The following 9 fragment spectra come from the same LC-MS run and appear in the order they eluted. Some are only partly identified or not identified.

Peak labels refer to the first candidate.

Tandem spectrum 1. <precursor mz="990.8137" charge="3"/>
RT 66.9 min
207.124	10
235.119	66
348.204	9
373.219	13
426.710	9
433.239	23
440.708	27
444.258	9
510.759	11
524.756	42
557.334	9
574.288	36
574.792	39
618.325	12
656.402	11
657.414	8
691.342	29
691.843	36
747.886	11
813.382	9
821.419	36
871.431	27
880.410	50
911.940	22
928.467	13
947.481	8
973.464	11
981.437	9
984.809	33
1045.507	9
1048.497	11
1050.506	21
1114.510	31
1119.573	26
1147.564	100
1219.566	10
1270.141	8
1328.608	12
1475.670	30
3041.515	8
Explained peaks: b10 at 1147.564; internal-HP at 235.119; b7 at 880.410; b9++ at 524.756; b10++ iso1 at 574.792; b10++ at 574.288; b14++ at 821.419; b12++ iso1 at 691.843; prec-NH3+++ at 984.809; y11 at 1114.510; y14 at 1475.670; b12++ at 691.342; b7++ at 440.708; y8 at 871.431; a10 at 1119.573; y4 at 433.239; y17++ at 911.940; b16++ at 928.467; y13 at 1328.608; b13++ at 747.886; b9 at 1048.497; b22++ at 1219.566; internal-HP-CO at 207.124; y20++ at 1045.507; internal-PHL at 348.204
Peptide call: RPSEIC[+57.0215]HPAVPHLFVDGADSHDVTQGK picked at isotope +1, probability 90%
Formula: C128H197N39O41S
Backbone bonds with an ion: 10 of 26
Protein: Calpain-6 (NEMVEDRAFT_v1g191580, A7SN59)
Position in protein: 53-79
Species: Nematostella vectensis
Neutral mass: 2969.419 Da (M+1 peak)
Order taken from the database: R1-H7, P8-A9, P11-H12, V15-D16, G17-D19, S20-D22, T24-K27

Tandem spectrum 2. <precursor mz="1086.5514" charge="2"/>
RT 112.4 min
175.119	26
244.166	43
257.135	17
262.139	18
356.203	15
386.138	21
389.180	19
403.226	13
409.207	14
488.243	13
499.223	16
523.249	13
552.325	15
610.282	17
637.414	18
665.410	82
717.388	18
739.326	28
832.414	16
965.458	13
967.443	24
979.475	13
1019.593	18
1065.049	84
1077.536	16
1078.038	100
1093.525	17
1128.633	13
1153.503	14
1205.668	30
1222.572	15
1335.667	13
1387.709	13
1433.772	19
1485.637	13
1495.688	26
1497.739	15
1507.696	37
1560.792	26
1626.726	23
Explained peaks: prec-NH3++ at 1078.038; b6 at 665.410; y14 at 1507.696; b12 at 1205.668; y6 at 739.326; y8 at 967.443; b14 at 1433.772; a6 at 637.414; b14++ at 717.388; b10 at 1019.593; y2 at 262.139; b2 at 257.135; y5 at 610.282; prec-H2O++ at 1077.536; b3 at 356.203; b5 at 552.325; y10 at 1153.503; y3 at 409.207; y4 at 523.249
Peptide call: [+43.0058]-GRVPVIPSAVADLDESNFDK, probability 85%; none of these, probability 15%
Formula: C94H150N26O33
Backbone bonds with an ion: 11 of 19
Protein: protein disulfide-isomerase (NEMVEDRAFT_v1g239368, A7RMG9)
Position in protein: 133-152
Species: Nematostella vectensis
Neutral mass: 2171.088 Da
Order taken from the database: G1-R2, P4-V5, P7-V10, A11-D12, L13-D14, D19-K20

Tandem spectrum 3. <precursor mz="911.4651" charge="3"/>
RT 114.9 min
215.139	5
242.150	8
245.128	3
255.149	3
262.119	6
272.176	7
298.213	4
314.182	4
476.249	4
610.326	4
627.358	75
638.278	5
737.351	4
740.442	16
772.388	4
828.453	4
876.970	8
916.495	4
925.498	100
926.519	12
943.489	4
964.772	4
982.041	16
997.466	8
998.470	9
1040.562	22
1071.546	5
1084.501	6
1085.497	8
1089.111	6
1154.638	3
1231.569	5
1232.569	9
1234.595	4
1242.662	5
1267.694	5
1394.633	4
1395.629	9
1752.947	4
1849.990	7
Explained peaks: y5 at 627.358; y8 at 1040.562; y6 at 740.442; y7 at 926.519; a2 at 272.176; y10 at 1267.694; b9 at 1071.546; y5-NH3 at 610.326; y5++ at 314.182; b8 at 943.489
Peptide call: WLKDGTELQYTENINWIPNQLR picked at isotope +1, probability 90%
Formula: C124H187N33O37
Backbone bonds with an ion: 7 of 21
Protein: Neuroglian (NEMVEDRAFT_v1g240518, A7RT95)
Position in protein: 632-653
Species: Nematostella vectensis
Neutral mass: 2731.373 Da (M+1 peak)
Order taken from the database: W1-L8, Y10-E12, N13-I14, P18-R22

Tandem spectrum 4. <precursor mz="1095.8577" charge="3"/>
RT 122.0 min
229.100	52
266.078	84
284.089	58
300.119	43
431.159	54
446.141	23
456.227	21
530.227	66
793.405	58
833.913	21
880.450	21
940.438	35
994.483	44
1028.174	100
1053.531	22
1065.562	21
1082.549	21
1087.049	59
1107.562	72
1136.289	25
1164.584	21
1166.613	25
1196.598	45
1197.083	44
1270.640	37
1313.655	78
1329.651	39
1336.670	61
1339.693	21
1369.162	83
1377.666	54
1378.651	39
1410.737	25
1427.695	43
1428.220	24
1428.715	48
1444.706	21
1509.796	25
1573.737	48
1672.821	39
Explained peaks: y25-NH3++ at 1369.162; y24++ at 1313.655; b5 at 530.227; b4 at 431.159; y25++ at 1377.666; y22++ at 1196.598; b3 at 300.119; y14 at 1509.796; y13 at 1410.737; internal-PMVQ at 456.227; y12 at 1339.693
Peptide call: SDPMVQSFTEESGEHIVAGAGELHLEIC[+57.0215]LK picked at isotope +2, probability 85%; none of these, probability 15%
Formula: C141H223N37O49S2
Backbone bonds with an ion: 8 of 29
Protein: Tr-type G domain-containing protein (NEMVEDRAFT_v1g162182, A7RSB9)
Position in protein: 502-531
Species: Nematostella vectensis
Neutral mass: 3284.551 Da (M+2 peak)
Order taken from the database: S1-P3, S7-F8, T9-I16, G19-K30

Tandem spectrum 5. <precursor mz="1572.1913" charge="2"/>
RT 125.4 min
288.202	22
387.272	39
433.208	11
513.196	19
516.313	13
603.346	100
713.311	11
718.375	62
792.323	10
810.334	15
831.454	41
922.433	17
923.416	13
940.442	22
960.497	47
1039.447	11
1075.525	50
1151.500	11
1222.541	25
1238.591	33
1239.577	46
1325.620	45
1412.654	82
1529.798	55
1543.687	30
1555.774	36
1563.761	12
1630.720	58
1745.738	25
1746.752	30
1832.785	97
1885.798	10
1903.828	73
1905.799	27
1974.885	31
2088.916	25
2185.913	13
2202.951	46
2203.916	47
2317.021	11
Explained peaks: y5 at 603.346; y16 at 1832.785; y12 at 1412.654; y17 at 1903.828; y6 at 718.375; y14 at 1630.720; y9 at 1075.525; y8 at 960.497; b11 at 1239.577; y20 at 2202.951; y11 at 1325.620; y7 at 831.454; y3 at 387.272; y10 at 1238.591; y18 at 1974.885; y13 at 1543.687; y15 iso1 at 1746.752; b11-NH3 at 1222.541; y15 at 1745.738; y19 at 2088.916; y2 at 288.202; b8 at 940.442; internal-YSFD at 513.196; b8-H2O at 922.433; b7-NH3 at 810.334; y20-NH3 at 2185.913; y4 at 516.313; b8-NH3 at 923.416; b10-NH3 at 1151.500; b4-H2O at 433.208; b6 at 713.311; y17-H2O at 1885.798
Peptide call: SIYSFDNLNNAASDSMSSYDELDSEVIR picked at isotope +1, probability 98%
Formula: C132H200N34O53S
Backbone bonds with an ion: 20 of 27
Protein: ATP synthase subunit gamma (NEMVEDRAFT_v1g239595, A7RNI6)
Position in protein: 198-225
Species: Nematostella vectensis
Neutral mass: 3142.368 Da (M+1 peak)
Order taken from the database: S1-D6, N7-L8, I27-R28

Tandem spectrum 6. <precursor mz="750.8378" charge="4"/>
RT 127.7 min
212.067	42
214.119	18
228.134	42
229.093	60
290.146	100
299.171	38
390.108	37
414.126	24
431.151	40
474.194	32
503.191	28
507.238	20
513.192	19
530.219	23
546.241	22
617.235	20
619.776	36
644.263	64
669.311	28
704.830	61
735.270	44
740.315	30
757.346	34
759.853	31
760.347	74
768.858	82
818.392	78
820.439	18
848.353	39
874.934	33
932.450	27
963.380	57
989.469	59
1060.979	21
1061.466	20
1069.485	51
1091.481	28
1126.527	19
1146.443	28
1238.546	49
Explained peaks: y2 at 290.146; b6 at 644.263; b2 at 229.093; b2-NH3 at 212.067; b4 at 431.151; internal-VQA at 299.171; internal-C[+57.0215]ND at 390.108; b7 at 757.346; y4-H2O at 474.194; b7-NH3 at 740.315; internal-LC[+57.0215]ND at 503.191; b10 at 1146.443; b4-NH3 at 414.126; b5 at 530.219; b5-NH3 at 513.192
Peptide call: NNSDVNLC[+57.0215]NDLVQAVFK[+58.0055]DLC[+57.0215]MSDDR, probability 30%; none of these, probability 70%
Neutral mass: 2999.322 Da

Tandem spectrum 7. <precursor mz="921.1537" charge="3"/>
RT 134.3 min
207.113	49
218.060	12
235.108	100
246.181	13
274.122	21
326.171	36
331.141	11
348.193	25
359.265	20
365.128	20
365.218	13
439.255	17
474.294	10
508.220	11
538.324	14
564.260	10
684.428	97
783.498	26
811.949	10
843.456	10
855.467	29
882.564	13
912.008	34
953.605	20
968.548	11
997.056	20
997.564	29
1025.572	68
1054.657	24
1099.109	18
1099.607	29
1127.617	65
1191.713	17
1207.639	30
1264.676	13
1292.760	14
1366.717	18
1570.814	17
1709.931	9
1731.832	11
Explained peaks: b2 at 235.108; y6 at 684.428; y20++ at 1025.572; y22++ at 1127.617; a2 at 207.113; internal-PLD at 326.171; y17++ at 912.008; y23++ at 1207.639; y19++ iso1 at 997.564; y21++ iso1 at 1099.607; y16++ at 855.467; y7 at 783.498; b3 at 348.193; y10 at 1054.657; internal-LC[+57.0215] at 274.122; y3 at 359.265; y9 at 953.605; y19++ at 997.056; internal-C[+57.0215]GF at 365.128; y21++ at 1099.109; y11 at 1191.713; internal-PLDL at 439.255; y12 at 1292.760; internal-PLDLV at 538.324; y2 at 246.181; y8 at 882.564; internal-C[+57.0215]G at 218.060; internal-LC[+57.0215]G at 331.141; b4 at 508.220; y18++ at 968.548; y4 at 474.294; y15++ at 811.949; y16 at 1709.931
Peptide call: YALC[+57.0215]GFGGILSC[+57.0215]GLTHTAVVPLDLVK, probability 99%
Formula: C125H201N31O35S2
Backbone bonds with an ion: 20 of 25
Protein: Phosphate carrier protein, mitochondrial (NEMVEDRAFT_v1g194342, A7SWV8)
Position in protein: 55-80
Species: Nematostella vectensis
Neutral mass: 2760.439 Da
Order taken from the database: Y1-A2, C12-L14, P21-L22, V25-K26

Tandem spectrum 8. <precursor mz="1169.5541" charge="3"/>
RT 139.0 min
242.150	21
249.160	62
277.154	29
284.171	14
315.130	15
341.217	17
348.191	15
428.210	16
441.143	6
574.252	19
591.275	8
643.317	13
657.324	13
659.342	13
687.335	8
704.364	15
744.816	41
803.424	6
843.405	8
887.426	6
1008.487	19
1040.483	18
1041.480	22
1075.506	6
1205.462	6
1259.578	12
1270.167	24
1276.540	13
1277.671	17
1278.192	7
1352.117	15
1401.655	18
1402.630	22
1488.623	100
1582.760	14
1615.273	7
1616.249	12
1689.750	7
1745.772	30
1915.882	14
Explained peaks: y12 at 1488.623; a2 at 249.160; y12++ at 744.816; y15 at 1745.772; b2 at 277.154; internal-LQ at 242.150; b5-NH3 at 574.252; y26++ at 1401.655; internal-IAEN at 428.210; b3 at 348.191; b6 at 704.364; internal-AEN at 315.130; y25++ at 1352.117; y2 at 284.171; y17 at 1915.882; y5 at 643.317; y10 at 1276.540; y7 at 843.405; b6-NH3 at 687.335; b5 at 591.275; y30++ at 1615.273; b7 at 803.424
Peptide call: YIAENLVADGATLQMGIGSIPDC[+57.0215]C[+57.0215]LAELMDHK picked at isotope +1, probability 90%
Formula: C149H241N39O50S4
Backbone bonds with an ion: 12 of 31
Protein: Uncharacterized protein (NEMVEDRAFT_v1g237598, A7SYK6)
Position in protein: 251-282
Species: Nematostella vectensis
Neutral mass: 3505.640 Da (M+1 peak)
Order taken from the database: Y1-I2, E4-N5, A8-M15, G16-I17, G18-I20, P21-D22, C23-L25, A26-E27, L28-D30, H31-K32

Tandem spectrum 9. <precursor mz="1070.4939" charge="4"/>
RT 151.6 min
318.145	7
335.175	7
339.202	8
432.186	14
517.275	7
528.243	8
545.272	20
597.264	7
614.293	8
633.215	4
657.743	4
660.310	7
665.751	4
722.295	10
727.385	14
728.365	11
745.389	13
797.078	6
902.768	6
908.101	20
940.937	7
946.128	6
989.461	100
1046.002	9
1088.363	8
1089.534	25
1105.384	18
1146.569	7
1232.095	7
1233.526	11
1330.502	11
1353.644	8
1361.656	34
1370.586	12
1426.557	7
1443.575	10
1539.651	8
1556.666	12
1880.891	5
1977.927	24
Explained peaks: y18++ at 989.461; y25++ at 1361.656; y20++ at 1089.534; y18 at 1977.927; internal-PYGNL at 545.272; y25+++ at 908.101; b9 at 1105.384; internal-PYGN at 432.186; b13 at 1556.666; y11 at 1370.586; b11 at 1330.502; y10 at 1233.526; b12 at 1443.575; y19++ at 1046.002; b13-NH3 at 1539.651; b9-NH3 at 1088.363; internal-PQI at 339.202; y3-NH3 at 318.145; y3 at 335.175; y17++ at 940.937; b12-NH3 at 1426.557; b5 at 633.215
Peptide call: WSDEDGWDNPQIIPYGNLSLPPAASALHYGLEC[+57.0215]FEGMK picked at isotope +1, probability 85%; none of these, probability 15%
Formula: C193H277N47O60S2
Backbone bonds with an ion: 12 of 37
Neutral mass: 4277.946 Da (M+1 peak)
Order taken from the database: W1-D5, G6-N9, P10-Q11, P14-L18, P22-L27, Y29-E35, G36-K38

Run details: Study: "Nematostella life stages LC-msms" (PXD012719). The biological material was derived from Nematostella vectensis. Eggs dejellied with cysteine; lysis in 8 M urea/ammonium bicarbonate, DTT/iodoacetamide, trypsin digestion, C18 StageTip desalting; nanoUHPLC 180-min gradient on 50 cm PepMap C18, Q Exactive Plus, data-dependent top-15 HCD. The protease used was trypsin. Fragmentation was carried out by HCD.